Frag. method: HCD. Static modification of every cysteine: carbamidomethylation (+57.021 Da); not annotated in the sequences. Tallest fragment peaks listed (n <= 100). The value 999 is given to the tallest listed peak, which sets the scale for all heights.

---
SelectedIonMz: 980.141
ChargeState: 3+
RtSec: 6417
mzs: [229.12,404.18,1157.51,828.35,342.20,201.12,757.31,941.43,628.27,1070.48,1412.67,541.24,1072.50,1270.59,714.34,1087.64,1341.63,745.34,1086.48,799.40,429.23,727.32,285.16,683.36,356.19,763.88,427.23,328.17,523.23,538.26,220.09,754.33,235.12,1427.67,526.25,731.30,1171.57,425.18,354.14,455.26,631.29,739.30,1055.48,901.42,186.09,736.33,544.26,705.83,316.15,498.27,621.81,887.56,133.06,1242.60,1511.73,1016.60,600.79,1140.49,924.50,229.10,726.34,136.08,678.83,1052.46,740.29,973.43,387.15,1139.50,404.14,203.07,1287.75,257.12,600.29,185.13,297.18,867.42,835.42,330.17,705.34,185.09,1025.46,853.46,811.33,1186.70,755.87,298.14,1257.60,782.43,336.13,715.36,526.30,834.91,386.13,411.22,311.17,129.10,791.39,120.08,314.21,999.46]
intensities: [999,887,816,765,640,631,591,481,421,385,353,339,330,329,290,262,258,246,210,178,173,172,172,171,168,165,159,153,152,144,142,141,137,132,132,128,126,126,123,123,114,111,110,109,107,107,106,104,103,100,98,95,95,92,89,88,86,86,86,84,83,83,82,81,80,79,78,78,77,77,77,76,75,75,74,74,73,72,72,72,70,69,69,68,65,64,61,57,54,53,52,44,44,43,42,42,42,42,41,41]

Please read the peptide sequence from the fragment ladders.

With a charge of 3+, the precursor at m/z 980.141 amounts to 2937.401 Da as a neutral molecule.

y series, reading in from the C-terminus, initial value water plus a proton (19.018):
y1 133.06: +114.04 = N
y2 220.09: +87.03 = S
y4 404.18: +184.09 = perhaps P + S (order unknown)
y5 541.24: +137.06 = H
y6 628.27: +87.03 = S
y7 757.31: +129.04 = E
y8 828.35: +71.04 = A
y9 941.43: +113.08 = L/I
y10 1070.48: +129.05 = E
y11 1157.51: +87.03 = S
y12 1270.59: +113.08 = L/I
y13 1341.63: +71.04 = A
y14 1412.67: +71.04 = A
y15 1511.73: +99.06 = V
MH+ - last y ion: 1426.68 = a gap that this step does not resolve

Reading from the N-terminal end, the b series starts at a proton (1.007):
b2 229.12: +228.11 = perhaps D + L/I, or E + V, or M + P (order unknown)
b3 342.20: +113.08 = L/I
b4 429.23: +87.03 = S
b5 544.26: +115.03 = D
b6 631.29: +87.03 = S
b7 745.34: +114.05 = N
b9 973.43: +228.09 = perhaps M + P, or N + N (order unknown)
b10 1072.50: +99.07 = V
b11 1171.57: +99.07 = V
b12 1242.60: +71.03 = A
b14 1427.67: +185.07 = perhaps A + N, or G + Q (order unknown)

Sequence with mass gaps: <228.11>LSDSN<228.09>VVA<185.07>VAALSELAESH<184.09>SN. I and L are not distinguished.

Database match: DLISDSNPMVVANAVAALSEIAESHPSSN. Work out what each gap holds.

228.11 Da is DL, whose residues add up to 228.111.
228.09 Da is PM, whose residues add up to 228.093.
185.07 Da is NA, whose residues add up to 185.080.
184.09 Da is PS, whose residues add up to 184.085.
Its calculated mass is 2937.403 Da, and the precursor gives 2937.401.

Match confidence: firm, 99%
Assignments: 133.06 is y1, 220.09 is y2, 404.18 is y4, 541.24 is y5, 628.27 is y6, 757.31 is y7, 828.35 is y8, 941.43 is y9, 1070.48 is y10, 1157.51 is y11, 1270.59 is y12, 1341.63 is y13, 1412.67 is y14, 1511.73 is y15, 229.12 is b2, 342.20 is b3, 429.23 is b4, 544.26 is b5, 631.29 is b6, 745.34 is b7, 973.43 is b9, 1072.50 is b10, 1171.57 is b11, 1242.60 is b12, 1427.67 is b14, 203.07 is y2-NH3, 387.15 is y4-NH3, 523.23 is y5-H2O, 739.30 is y7-H2O, 740.29 is y7-NH3, 811.33 is y8-NH3, 1052.46 is y10-H2O, 1139.50 is y11-H2O, 1140.49 is y11-NH3, 411.22 is b4-H2O, 526.25 is b5-H2O, 727.32 is b7-H2O, 1055.48 is b10-NH3, 201.12 is a2, 314.21 is a3, 185.09 is int PS, 185.13 is int AL, 186.09 is int AN, 229.10 is int PM, 235.12 is int HP, 257.12 is int ANA, 285.16 is int VAN, 298.14 is int ISD-H2O, 316.15 is int ISD, 328.17 is int PMV, 330.17 is int LSE, 336.13 is int ESH-H2O, 354.14 is int ESH, 356.19 is int VANA, 404.14 is int SDSN, 425.18 is int AESH, 498.27 is int PMVVA
Probable co-eluting peptide: LGTSDATGSLQGDSMTETVAENIVTSILK (3+), giving 887.56 is y8, 1016.60 is y9, 1087.64 is y10, 1186.70 is y11, 1287.75 is y12